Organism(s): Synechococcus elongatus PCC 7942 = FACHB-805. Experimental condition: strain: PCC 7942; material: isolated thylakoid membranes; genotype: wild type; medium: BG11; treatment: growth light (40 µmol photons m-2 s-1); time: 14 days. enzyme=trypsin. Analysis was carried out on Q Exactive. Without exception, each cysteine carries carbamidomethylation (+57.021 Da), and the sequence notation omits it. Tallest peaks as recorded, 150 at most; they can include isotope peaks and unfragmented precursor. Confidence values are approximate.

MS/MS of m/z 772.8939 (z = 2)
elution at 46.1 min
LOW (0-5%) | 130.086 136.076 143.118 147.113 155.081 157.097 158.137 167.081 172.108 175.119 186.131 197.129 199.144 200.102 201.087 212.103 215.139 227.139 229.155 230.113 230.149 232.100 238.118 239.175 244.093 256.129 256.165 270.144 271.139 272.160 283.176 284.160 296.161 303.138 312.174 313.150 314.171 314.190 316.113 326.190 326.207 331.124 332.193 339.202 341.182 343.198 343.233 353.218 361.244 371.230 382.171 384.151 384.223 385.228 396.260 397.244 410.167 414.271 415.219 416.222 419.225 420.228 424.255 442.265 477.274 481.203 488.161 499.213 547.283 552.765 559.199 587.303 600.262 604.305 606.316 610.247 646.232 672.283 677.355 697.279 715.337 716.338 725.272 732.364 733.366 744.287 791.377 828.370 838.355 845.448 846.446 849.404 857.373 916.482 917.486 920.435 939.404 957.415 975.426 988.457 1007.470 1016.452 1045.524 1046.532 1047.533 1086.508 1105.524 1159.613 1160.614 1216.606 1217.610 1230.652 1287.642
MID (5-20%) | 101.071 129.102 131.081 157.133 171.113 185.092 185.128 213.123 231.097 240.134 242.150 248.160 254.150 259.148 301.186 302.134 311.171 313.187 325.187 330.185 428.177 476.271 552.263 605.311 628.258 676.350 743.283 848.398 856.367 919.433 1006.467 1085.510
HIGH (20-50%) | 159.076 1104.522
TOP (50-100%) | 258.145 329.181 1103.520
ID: SAVAIPSAGDAEDLTK
P(correct): 0.99
Mass error: +0.2 ppm
Bond coverage: 14 of 15
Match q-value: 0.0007
Protein: Photosystem II extrinsic protein O (psbO, P11472)
Peptide ends: one end was not made by the enzyme
Peaks accounted for:
258.145,b3
329.181,b4
1103.520,y11
1104.522,y11 isotope
159.076,b2
311.171,b4-H2O
676.350,y6
185.128,int AI
157.133,int AI-CO
171.113,int AV
330.185,b4 isotope
428.177,int PSAGD
301.186,a4
919.433,y9
1006.467,y10
131.081,a2
259.148,b3 isotope
240.134,b3-H2O
476.271,y4
552.263,y11 2+
605.311,y5
1085.510,y11-H2O
185.092,int PS
242.150,int AVA
248.160,y2
848.398,y8
129.102,y1-H2O
442.265,b5
414.271,a5
1105.524,y11 2nd isotope
167.081,int PS-H2O
361.244,y3
147.113,y1
316.113,int DAE
1086.508,y11-H2O isotope
143.118,int AV-CO
552.765,y11 2+ isotope
256.129,int PSA
201.087,int AE
157.097,int PS-CO
1007.470,y10 isotope
238.118,int PSA-H2O
1216.606,y12
230.149,a3
849.404,y8 isotope
424.255,b5-H2O
920.435,y9 isotope
677.355,y6 isotope
130.086,y1-NH3
1287.642,y13
312.174,b4-H2O isotope
197.129,int LT-H2O
499.213,int PSAGDA
186.131,int AI isotope
331.124,int SAGD
606.316,y5 isotope
244.093,int AGD
215.139,int LT
313.150,int PSAG
791.377,y7
477.274,y4 isotope
1217.610,y12 isotope
988.457,y10-H2O
158.137,int AI-CO isotope
343.233,y3-H2O
587.303,y5-H2O